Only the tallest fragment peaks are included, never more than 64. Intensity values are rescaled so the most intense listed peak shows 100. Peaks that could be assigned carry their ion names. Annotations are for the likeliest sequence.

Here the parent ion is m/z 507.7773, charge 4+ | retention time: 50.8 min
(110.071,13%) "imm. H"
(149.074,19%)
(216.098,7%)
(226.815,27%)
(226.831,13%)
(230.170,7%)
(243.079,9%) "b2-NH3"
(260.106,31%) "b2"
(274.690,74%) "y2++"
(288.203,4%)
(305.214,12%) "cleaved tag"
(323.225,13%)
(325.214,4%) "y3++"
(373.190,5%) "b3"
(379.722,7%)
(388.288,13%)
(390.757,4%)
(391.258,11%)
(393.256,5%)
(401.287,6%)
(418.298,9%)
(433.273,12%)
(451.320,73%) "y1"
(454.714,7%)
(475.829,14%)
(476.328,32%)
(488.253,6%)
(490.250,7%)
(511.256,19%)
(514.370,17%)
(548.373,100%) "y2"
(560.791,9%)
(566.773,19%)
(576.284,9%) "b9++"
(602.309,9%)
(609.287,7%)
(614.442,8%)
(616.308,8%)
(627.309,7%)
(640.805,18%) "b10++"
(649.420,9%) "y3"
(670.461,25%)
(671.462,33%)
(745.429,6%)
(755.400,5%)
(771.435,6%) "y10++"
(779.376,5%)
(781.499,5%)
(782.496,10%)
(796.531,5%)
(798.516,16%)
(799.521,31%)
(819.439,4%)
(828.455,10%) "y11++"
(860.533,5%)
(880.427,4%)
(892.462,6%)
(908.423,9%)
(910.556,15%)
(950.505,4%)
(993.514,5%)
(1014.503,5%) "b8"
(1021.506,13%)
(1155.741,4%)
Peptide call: MQLNEELRHEVTPK[TMTpro]
Confidence in the match: 0.99
Modifications: a TMTpro tag on K14
Molecular formula: C81[13C]7H147N23[15N]2O27S
Monoisotopic mass: 2027.0794 Da
Observed mass: 2027.080 Da
Stretches of unproven order: M1-Q2, E5-R8

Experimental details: The sample was digested using trypsin. Mass spectrometer: Orbitrap Fusion Lumos.